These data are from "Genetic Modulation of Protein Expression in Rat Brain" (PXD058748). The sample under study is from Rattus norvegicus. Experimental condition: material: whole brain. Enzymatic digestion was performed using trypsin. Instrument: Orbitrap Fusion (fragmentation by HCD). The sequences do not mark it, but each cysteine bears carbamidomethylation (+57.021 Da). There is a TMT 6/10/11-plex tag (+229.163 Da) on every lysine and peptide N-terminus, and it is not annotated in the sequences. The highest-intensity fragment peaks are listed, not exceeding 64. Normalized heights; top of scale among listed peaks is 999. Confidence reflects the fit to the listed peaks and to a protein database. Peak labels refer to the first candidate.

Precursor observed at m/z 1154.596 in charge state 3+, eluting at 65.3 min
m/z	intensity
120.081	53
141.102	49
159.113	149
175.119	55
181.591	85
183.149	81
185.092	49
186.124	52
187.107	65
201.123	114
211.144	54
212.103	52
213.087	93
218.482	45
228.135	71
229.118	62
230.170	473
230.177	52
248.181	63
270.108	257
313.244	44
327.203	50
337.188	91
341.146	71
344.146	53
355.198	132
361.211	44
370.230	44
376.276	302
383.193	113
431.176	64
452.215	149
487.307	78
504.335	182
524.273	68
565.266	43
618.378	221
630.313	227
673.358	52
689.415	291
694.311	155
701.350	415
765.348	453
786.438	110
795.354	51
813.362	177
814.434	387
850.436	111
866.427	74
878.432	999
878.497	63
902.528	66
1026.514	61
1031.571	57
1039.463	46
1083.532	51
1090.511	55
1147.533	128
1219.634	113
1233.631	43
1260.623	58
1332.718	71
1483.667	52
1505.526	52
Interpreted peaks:
878.43  b6
230.17  whole tag
765.35  b5
701.35  b5-CH4SO
814.43  b6-CH4SO
376.28  y1
689.42  y4
270.11  internal-PDG
630.31  b4-CH4SO
618.38  y3
504.34  y2
694.31  b4
159.11  internal-SV-CO
1147.53  b9
201.12  internal-LS
1219.63  y9
383.19  internal-LPDG
850.44  a6
213.09  internal-PD
183.15  internal-LP-CO
487.31  y2-NH3
228.14  internal-LN
1332.72  y10
902.53  y6
187.11  internal-SV
431.18  internal-SVED
229.12  internal-VE
1026.51  b8-CH4SO
1260.62  b10
1031.57  y7
1090.51  b8
211.14  internal-LP
344.15  internal-VED
1083.53  b9-CH4SO
327.20  internal-LNV
185.09  internal-PD-CO
370.23  b2-CH4SO
565.27  b3
First choice: GM(+15.99)MEALPDGLSVEDILNVLGMENVANQK, low; alternatively GMM(+15.99)EALPDGLSVEDILNVLGMENVANQK, low
The site of the modification is ambiguous.
Observed mass: 3460.766 Da